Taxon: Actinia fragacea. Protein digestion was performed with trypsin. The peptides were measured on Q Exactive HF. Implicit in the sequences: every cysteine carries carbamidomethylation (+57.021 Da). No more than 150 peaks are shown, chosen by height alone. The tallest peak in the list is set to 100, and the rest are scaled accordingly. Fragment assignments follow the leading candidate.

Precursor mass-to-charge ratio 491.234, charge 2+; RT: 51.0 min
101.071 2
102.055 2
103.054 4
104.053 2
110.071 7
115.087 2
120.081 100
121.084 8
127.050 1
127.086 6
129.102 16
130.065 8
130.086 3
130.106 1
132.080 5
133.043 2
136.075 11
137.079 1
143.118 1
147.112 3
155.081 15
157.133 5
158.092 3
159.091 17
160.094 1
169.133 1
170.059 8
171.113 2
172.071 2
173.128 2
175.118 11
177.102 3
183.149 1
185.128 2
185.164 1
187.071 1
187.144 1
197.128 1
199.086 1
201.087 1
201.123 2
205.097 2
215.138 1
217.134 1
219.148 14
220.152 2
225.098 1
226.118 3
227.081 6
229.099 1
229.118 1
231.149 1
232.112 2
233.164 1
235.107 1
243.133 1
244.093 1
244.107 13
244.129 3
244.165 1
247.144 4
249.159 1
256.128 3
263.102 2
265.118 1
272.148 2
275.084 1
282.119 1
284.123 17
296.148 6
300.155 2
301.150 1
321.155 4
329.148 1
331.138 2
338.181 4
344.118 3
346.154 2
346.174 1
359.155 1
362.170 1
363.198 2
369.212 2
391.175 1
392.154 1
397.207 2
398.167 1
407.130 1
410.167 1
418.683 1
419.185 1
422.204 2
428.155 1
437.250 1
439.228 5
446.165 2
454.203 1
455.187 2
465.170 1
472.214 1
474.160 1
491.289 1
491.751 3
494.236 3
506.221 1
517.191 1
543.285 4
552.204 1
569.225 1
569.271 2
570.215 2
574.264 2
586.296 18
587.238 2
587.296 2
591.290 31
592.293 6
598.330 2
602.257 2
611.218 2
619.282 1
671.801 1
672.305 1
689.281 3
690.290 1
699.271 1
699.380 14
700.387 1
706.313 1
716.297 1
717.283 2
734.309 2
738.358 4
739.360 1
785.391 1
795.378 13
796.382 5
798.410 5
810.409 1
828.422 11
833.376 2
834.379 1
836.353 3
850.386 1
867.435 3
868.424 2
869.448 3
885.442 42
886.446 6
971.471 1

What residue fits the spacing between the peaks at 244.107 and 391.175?
They sit 147.068 apart, and that matches phenylalanine (F) (residue mass 147.068).

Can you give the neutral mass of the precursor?
980.453 Da, the result of (m/z minus 1.00728) times 2.

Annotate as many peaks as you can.
* 175.118 = y1
* 363.198 = y3
* 494.236 = y4
* 591.290 = y5
* 296.148 = y5(2+)
* 738.358 = y6
* 795.378 = y7
* 244.107 = b2
* 391.175 = b3
* 158.092 = y1-17
* 346.174 = y3-17
* 574.264 = y5-17
* 104.053 = M immonium
* 120.081 = F immonium
* 159.091 = W immonium
* 121.084 = F immonium iso1
* 160.094 = W immonium iso1
* 592.293 = y5 iso1
* 739.360 = y6 iso1
* 796.382 = y7 iso1

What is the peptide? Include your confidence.
1. WGFPMTSR | 99%

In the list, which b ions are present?
b2 and b3.

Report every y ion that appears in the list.
y1, y3, y4, y5, y6 and y7.

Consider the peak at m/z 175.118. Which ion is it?
The peak at m/z 175.118 is assigned to y1, which represents the last residue (R), charge 1+.